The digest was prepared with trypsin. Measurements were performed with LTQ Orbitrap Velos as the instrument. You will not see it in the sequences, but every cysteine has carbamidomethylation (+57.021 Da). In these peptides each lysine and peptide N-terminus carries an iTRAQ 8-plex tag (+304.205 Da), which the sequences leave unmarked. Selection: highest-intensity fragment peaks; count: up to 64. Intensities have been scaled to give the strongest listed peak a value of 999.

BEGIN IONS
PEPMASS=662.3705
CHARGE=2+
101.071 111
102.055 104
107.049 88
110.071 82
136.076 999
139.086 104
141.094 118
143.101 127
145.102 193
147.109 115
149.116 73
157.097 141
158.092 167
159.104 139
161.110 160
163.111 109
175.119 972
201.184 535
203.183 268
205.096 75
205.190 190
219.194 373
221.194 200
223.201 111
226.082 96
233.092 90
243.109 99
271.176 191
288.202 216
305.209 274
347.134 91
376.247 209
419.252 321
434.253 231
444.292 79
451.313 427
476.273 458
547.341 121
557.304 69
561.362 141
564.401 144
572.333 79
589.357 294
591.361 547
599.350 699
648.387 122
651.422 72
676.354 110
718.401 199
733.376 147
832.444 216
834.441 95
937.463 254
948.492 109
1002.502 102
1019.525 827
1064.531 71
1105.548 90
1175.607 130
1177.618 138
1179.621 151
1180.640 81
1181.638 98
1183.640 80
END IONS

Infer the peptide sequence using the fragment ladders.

The neutral mass calculated from the precursor m/z 662.3705 and charge 2+ is 1322.726 Da.

Start at 19.018 (water plus a proton) and follow the y series from the C-terminus:
y1 175.119: +156.101 = R
y2 288.202: +113.083 = L/I
y? 444.292: +156.090 = a gap that could be R, or G + V
y? 591.361: +147.069 = F
y? 834.441: +243.080 = a gap that could be D + Q, or E + N
y? 948.492: +114.051 = N
Intact peptide (MH+) less the final y ion: 375.24 = A with the terminal +304.21

b ladder, starting at 1.007 for a proton, read from the N-terminus:
b1 376.247: +375.240 = A with the terminal +304.21
b? 733.376: +357.129 = residues not identified by this step
b? 937.463: +204.087 = a gap that could be F + G
Beyond the last b ion, up to the whole peptide (MH+, less water): 368.26 = residues not identified by this step

Joining the ladders at b 937.463 and y 444.292: 57.01 = G
Joining the ladders at b 937.463 and y 288.202: 99.08 = V

That gives AN<gap 243.080>FGVLR; these steps do not settle the rest. L stands for leucine or isoleucine, which have the same mass.

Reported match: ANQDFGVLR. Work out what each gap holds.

Gap 243.080 -> QD (243.086)
Calculated mass 1322.725 Da; observed 1322.726 Da.

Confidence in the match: almost certain
Matched peaks: 175.119 -> y1; 591.361 -> y5; 305.209 -> cleaved tag; 937.463 -> b6; 288.202 -> y2; 376.247 -> b1; 271.176 -> y2-NH3; 158.092 -> y1-NH3; 733.376 -> b4; 101.071 -> Imm-Q; 948.492 -> y8; 834.441 -> y7; 444.292 -> y4